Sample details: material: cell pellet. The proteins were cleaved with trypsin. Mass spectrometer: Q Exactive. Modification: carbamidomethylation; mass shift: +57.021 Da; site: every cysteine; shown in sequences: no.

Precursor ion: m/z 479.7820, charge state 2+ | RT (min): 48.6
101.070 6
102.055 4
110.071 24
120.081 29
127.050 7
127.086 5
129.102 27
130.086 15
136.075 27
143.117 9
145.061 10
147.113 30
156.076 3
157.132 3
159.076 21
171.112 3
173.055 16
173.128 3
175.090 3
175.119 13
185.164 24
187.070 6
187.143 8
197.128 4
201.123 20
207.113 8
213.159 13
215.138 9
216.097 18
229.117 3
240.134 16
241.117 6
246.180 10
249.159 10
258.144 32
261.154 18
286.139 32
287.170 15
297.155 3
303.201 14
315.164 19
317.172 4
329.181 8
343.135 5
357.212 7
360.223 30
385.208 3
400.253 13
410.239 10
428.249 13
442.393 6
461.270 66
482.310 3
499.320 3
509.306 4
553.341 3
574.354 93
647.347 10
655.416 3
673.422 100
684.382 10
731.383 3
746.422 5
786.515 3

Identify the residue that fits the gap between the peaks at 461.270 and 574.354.
The separation is 113.084, consistent with leucine or isoleucine (L/I) at residue mass 113.084.

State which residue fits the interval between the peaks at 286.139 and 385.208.
The gap amounts to 99.069; the matching residue is valine (V) at residue mass 99.068.

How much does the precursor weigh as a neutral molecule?
957.549 Da, which is the difference m/z − 1.00728 multiplied by 2.

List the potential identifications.
N(+0.98)GIVLTGGVK 98%

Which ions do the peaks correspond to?
y1 147.113
y2 246.180
y3 303.201
y4 360.223
y5 461.270
y6 574.354
y7 673.422
b2 173.055
b3 286.139
b4 385.208
y1-H2O 129.102
y1-NH3 130.086
y7-H2O 655.416
a2 145.061
a3 258.144
a4 357.212
internal GI-CO 143.117
internal TG 159.076
internal GI 171.112
internal IV-CO 185.164
internal LT-CO 187.143
internal LT-H2O 197.128
internal IV 213.159
internal LT 215.138
internal TGG 216.097
internal TGGV 315.164
internal LTGG 329.181

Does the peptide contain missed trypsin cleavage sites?
No, none.